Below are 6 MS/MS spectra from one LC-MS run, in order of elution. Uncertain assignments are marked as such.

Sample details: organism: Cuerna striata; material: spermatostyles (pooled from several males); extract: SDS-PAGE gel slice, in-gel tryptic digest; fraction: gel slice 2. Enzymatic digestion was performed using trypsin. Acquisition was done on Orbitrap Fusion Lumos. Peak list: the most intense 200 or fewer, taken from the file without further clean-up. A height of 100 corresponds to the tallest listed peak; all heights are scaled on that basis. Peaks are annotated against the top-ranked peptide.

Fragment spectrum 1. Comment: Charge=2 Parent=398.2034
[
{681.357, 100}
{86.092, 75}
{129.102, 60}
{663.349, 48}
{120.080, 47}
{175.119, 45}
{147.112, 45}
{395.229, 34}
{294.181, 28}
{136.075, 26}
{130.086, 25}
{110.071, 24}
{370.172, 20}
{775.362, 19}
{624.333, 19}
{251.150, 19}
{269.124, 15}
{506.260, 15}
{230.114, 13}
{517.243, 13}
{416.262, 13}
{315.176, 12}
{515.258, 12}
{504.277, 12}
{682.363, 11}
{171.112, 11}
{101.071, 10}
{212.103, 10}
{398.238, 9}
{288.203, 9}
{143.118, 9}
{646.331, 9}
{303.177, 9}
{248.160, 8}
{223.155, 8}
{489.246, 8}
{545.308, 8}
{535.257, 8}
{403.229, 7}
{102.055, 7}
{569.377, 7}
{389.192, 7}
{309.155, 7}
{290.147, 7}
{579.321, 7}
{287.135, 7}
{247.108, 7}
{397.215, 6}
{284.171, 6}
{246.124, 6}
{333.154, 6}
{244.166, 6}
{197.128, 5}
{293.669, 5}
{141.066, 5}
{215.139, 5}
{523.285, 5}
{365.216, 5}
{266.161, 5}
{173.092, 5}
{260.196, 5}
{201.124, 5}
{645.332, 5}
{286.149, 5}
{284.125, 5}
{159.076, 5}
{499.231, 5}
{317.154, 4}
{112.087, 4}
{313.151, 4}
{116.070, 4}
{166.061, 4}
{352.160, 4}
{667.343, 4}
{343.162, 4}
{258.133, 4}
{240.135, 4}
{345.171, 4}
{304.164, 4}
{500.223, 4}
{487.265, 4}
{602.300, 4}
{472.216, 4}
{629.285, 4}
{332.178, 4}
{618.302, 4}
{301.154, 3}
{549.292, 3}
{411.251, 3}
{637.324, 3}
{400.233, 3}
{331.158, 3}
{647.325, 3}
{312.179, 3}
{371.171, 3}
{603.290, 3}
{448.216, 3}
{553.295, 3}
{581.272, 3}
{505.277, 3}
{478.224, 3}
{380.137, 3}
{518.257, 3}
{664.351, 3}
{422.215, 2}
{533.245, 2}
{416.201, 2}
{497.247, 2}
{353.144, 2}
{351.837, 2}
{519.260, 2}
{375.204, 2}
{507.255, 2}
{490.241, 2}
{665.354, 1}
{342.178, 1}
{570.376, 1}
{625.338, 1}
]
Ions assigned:
175.119  y(1) +R
290.147  y(2) +D
403.229  y(3) +I
504.277  y(4) +T
667.343  y(5) +Y
506.260  b(5)
101.071  a(2)
112.087  R-NH3 immonium
136.075  Y immonium
505.277  y(4) iso1
Ranked matches:
* AGYTIDR (likely)

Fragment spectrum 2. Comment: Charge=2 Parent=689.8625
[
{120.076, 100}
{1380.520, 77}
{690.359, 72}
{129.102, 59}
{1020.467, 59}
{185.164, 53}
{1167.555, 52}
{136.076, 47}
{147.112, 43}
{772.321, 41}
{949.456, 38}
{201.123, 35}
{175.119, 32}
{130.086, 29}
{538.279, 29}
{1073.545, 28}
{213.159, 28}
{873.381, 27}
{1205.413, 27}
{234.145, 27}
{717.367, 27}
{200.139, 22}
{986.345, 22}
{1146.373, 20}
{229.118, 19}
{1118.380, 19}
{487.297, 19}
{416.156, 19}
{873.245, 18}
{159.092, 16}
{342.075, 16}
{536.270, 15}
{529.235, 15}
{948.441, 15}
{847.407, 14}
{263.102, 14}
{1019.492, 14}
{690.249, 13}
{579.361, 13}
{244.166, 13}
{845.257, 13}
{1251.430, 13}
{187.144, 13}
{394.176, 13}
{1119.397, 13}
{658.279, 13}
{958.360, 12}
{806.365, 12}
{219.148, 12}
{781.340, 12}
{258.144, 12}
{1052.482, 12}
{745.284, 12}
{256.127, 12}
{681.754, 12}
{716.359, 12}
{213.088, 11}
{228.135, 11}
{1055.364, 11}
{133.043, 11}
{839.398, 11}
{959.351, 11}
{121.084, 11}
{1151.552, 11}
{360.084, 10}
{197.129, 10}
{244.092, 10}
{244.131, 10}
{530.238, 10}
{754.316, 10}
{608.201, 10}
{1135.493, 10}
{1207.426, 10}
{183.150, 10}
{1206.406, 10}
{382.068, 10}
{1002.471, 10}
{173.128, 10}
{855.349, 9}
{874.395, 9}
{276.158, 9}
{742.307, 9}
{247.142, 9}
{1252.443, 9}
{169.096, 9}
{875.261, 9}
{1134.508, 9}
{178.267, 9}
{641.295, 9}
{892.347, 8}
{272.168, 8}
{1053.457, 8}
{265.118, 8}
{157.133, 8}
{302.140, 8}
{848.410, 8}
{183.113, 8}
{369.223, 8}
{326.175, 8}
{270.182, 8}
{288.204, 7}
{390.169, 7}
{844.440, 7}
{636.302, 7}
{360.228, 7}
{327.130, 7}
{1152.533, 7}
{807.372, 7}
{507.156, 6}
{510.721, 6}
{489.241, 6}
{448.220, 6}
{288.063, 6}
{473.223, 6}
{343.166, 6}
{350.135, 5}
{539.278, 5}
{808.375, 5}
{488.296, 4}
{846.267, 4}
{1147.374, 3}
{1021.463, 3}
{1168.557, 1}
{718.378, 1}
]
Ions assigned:
175.119  y(1) +R
487.297  y(4) +VNV
847.407  y(7) +MND
1019.492  y(9) +AT
213.159  b(2) +LV
360.228  b(3) +F
1002.471  y(9)-NH3
185.164  a(2)
488.296  y(4) iso1
848.410  y(7) iso1
Ranked matches:
* LVFATMNDVNVR (probable)
Bond coverage: 5 of 11
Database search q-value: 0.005
Protein: Venom dipeptidyl peptidase 4 (g.34849, A0A1B6GG80)

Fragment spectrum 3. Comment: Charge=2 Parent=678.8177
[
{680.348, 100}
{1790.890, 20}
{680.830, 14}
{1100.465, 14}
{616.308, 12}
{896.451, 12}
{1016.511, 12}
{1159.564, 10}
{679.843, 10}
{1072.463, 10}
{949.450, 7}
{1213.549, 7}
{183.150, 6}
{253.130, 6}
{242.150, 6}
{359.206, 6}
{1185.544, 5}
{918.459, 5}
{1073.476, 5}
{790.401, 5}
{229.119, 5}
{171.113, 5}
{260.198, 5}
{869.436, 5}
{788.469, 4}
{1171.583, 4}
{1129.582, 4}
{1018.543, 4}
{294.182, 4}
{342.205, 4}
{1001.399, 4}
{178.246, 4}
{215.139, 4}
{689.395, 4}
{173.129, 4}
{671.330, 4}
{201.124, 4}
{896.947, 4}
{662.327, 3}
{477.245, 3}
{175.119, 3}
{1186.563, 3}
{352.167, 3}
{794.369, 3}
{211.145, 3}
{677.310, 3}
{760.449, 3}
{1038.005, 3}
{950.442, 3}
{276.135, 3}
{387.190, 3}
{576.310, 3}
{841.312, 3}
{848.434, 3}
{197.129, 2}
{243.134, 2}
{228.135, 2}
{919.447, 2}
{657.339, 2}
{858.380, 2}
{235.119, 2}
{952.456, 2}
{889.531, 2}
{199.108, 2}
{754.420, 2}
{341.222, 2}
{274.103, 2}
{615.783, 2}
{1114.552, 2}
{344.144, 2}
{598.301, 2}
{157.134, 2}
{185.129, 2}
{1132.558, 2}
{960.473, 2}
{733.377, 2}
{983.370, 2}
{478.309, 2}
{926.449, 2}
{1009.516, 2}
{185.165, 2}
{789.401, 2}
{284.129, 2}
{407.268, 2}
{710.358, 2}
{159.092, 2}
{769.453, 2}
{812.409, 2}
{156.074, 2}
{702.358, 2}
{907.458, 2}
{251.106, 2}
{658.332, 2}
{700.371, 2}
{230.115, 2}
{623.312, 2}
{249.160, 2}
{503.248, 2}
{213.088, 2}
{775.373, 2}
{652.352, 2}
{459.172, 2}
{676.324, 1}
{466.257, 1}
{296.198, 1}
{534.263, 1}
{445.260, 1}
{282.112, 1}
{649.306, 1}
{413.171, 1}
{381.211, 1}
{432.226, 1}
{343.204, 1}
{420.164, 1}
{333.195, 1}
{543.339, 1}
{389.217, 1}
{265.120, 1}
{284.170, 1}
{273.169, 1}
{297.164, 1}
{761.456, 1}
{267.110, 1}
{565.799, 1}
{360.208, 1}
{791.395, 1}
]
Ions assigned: no assignments
Ranked matches: no reliable match

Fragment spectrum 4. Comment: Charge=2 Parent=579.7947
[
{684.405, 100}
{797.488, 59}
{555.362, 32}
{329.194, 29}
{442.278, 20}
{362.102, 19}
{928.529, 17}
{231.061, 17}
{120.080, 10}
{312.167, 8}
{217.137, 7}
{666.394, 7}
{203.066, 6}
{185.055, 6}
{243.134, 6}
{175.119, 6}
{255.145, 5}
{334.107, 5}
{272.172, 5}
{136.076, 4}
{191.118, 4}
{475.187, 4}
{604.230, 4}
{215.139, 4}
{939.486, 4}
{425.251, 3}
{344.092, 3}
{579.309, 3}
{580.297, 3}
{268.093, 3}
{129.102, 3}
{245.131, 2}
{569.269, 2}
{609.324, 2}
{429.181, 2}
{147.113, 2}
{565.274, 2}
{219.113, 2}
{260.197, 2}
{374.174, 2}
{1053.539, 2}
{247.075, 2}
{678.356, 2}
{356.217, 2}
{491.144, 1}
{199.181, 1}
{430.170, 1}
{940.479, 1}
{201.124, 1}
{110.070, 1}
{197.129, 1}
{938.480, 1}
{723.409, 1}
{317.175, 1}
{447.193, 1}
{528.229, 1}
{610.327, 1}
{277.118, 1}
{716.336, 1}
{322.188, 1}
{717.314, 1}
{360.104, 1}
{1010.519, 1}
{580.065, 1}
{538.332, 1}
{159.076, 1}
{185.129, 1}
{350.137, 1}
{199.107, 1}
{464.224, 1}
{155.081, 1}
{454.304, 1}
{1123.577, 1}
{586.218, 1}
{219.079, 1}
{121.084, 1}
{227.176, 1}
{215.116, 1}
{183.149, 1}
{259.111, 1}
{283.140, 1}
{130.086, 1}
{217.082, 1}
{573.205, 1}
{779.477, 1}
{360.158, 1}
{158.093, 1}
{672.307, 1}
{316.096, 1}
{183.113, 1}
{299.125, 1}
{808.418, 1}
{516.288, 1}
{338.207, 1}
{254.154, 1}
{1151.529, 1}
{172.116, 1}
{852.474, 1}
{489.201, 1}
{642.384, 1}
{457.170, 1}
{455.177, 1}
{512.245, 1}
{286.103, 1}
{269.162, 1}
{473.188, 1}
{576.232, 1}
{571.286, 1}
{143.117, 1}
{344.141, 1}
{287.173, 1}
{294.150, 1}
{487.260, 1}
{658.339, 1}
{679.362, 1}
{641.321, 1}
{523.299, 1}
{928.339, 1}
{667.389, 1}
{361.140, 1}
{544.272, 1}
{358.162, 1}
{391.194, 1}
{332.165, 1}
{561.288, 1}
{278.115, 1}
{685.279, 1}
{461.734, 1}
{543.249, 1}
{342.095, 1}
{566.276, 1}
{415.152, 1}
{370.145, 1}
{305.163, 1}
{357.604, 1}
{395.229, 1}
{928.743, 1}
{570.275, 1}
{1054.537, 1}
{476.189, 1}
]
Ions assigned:
175.119  y(1) +R
272.172  y(2) +P
329.194  y(3) +G
442.278  y(4) +L
555.362  y(5) +L
684.405  y(6) +E
797.488  y(7) +I
928.529  y(8) +M
231.061  b(2) +DD
362.102  b(3) +M
475.187  b(4) +I
604.230  b(5) +E
717.314  b(6) +L
158.093  y(1)-NH3
255.145  y(2)-NH3
312.167  y(3)-NH3
425.251  y(4)-NH3
538.332  y(5)-NH3
666.394  y(6)-H2O
779.477  y(7)-H2O
344.092  b(3)-H2O
586.218  b(5)-H2O
203.066  a(2)
334.107  a(3)
447.193  a(4)
576.232  a(5)
571.286  parent-NH3++
155.081  internal GP
199.181  internal LL-CO
215.139  internal IE-CO
217.137  internal MI-CO
219.079  internal DM-CO
227.176  internal LL
243.134  internal IE
245.131  internal MI
247.075  internal DM
338.207  internal IEL-H2O
356.217  internal IEL
360.158  internal DMI
374.174  internal MIE
487.260  internal MIEL
489.201  internal DMIE
476.189  b(4) iso1
Ranked matches:
* DDMIELLGPR (probable)
Bond coverage: 8 of 9

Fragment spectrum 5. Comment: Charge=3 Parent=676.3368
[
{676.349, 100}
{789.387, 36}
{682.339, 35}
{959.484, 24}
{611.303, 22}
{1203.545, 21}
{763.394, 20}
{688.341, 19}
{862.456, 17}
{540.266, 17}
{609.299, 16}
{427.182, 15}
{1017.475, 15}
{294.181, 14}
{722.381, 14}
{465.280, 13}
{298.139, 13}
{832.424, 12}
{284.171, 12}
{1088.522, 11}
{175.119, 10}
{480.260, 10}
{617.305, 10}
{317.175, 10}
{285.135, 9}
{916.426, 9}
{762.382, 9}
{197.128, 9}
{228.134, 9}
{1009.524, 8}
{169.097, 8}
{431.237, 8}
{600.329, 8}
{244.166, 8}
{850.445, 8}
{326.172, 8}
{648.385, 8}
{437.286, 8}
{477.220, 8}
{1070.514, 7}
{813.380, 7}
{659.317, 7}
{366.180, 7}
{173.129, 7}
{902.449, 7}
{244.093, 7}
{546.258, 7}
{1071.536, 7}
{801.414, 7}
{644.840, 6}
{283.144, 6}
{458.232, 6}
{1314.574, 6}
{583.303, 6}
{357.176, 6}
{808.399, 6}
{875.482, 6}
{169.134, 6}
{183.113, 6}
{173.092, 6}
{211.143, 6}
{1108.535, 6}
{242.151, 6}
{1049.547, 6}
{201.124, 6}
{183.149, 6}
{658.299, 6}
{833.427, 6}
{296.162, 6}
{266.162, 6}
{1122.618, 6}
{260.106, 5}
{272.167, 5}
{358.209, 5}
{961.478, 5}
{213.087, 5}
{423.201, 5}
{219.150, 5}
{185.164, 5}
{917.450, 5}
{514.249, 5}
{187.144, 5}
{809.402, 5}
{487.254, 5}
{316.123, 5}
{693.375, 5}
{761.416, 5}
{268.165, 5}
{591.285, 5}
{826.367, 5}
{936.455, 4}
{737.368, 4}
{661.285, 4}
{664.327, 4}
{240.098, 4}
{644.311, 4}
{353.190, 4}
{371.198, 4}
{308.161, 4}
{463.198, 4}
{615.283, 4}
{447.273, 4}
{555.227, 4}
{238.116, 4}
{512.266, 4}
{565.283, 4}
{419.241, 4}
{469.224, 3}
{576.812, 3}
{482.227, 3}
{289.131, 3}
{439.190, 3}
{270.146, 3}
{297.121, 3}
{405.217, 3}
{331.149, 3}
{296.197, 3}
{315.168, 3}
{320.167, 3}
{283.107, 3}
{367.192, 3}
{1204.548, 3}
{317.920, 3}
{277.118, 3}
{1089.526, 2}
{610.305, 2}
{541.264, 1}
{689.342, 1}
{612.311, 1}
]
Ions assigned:
371.198  y(3) +HSK
458.232  y(4) +S
801.414  y(7) +TEL
916.426  y(8) +D
1017.475  y(9) +T
1088.522  y(10) +A
1203.545  y(11) +D
296.162  b(3) +(-17.03)-QLA
583.303  b(6) +LSS
353.190  y(3)-H2O
682.339  y(6)-H2O
1070.514  y(10)-H2O
1314.574  y(12)-NH3
565.283  b(6)-H2O
197.128  a(2)
268.165  a(3)
1089.526  y(10) iso1
1204.548  y(11) iso1
Ranked matches:
* (-17.03)-QLALSSLQDATDTELSHSK (probable)
Bond coverage: 9 of 18
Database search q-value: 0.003
Protein: Uncharacterized protein (g.18946, A0A1B6GWZ3)

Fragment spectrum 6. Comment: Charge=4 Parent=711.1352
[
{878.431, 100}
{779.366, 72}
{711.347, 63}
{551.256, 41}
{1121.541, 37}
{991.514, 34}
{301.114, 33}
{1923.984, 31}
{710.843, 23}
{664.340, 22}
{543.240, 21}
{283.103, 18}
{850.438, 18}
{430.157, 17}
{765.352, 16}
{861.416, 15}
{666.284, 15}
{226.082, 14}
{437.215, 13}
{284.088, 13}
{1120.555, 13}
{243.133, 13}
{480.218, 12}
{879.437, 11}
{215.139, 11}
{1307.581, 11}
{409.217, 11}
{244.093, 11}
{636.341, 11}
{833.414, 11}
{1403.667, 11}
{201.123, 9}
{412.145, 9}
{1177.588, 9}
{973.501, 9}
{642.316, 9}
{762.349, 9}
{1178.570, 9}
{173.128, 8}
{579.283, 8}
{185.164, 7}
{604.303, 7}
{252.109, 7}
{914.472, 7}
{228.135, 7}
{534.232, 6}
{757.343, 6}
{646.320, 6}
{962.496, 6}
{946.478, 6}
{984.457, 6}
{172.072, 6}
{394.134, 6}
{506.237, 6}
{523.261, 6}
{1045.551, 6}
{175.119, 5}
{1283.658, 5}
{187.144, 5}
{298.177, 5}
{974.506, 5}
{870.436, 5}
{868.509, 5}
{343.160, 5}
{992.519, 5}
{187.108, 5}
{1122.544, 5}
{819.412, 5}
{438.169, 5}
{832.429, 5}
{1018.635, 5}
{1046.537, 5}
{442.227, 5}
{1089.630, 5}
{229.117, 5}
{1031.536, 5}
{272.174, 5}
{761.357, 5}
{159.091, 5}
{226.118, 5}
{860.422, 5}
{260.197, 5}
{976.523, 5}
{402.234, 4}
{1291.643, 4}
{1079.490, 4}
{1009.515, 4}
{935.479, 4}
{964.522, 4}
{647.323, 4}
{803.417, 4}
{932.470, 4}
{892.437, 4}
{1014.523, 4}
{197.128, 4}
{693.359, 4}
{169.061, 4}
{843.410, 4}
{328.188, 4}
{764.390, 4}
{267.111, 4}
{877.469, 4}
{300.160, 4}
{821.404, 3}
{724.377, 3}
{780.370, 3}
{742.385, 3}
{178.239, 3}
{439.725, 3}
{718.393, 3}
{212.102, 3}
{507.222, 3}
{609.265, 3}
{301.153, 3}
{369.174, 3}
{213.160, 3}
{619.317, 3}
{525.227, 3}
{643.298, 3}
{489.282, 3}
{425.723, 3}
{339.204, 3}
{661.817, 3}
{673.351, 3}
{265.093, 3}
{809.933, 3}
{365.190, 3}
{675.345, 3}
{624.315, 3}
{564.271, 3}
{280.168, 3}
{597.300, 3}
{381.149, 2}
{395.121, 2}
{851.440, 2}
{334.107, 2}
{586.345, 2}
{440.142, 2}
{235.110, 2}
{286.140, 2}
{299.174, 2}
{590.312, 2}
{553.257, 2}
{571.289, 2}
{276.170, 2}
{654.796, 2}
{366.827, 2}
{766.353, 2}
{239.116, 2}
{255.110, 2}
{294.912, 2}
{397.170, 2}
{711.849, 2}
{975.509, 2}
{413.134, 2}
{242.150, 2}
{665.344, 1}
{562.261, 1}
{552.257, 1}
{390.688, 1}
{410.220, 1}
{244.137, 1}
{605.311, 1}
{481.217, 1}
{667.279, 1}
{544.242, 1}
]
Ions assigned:
260.197  y(2) +IK
590.312  y(5) +SNE
832.429  y(7) +LE
946.478  y(8) +N
1045.551  y(9) +V
1283.658  y(11) +TH
642.316  y(11)++
1923.984  y(16)
962.496  y(16)++
215.139  b(2) +LT
1291.643  b(22)++
243.133  y(4)-H2O++
197.128  b(2)-H2O
298.177  b(3)-H2O
187.144  a(2)
159.091  W immonium
Ranked matches:
* LTTVLDFKPPWFLTHVNLESNEIK (probable)
Bond coverage: 8 of 23
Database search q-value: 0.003
Protein: Guanylate kinase-like domain-containing protein (g.15032, A0A1B6F248)